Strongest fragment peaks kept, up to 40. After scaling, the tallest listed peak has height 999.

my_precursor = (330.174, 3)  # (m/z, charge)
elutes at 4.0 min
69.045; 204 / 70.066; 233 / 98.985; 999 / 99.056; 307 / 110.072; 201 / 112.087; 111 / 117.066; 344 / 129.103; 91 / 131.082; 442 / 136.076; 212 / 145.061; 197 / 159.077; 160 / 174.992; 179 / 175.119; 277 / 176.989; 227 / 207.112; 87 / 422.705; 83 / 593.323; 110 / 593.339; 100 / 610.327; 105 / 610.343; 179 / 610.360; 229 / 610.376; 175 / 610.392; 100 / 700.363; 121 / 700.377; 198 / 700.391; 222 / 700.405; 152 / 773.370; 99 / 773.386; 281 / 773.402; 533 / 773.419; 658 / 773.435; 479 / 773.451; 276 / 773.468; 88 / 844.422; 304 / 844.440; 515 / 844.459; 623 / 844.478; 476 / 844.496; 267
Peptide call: GSAYHAARR (90%)
Elemental formula: C41H65N17O12
Theoretical neutral mass: 987.4999 Da
Matched intensity: 28%
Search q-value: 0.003
Organism: Homo sapiens
Fragment matches: 773.419 -> y6, 844.459 -> y7, 117.066 -> a2, 175.119 -> y1, 610.360 -> y5, 136.076 -> immonium Y, 110.072 -> immonium H, 145.061 -> b2, 112.087 -> immonium R-NH3, 593.323 -> y5-NH3

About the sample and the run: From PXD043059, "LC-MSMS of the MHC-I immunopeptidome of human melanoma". The sample is from Homo sapiens. Which protease was used? None; the peptides were measured undigested. Instrument | orbitrap.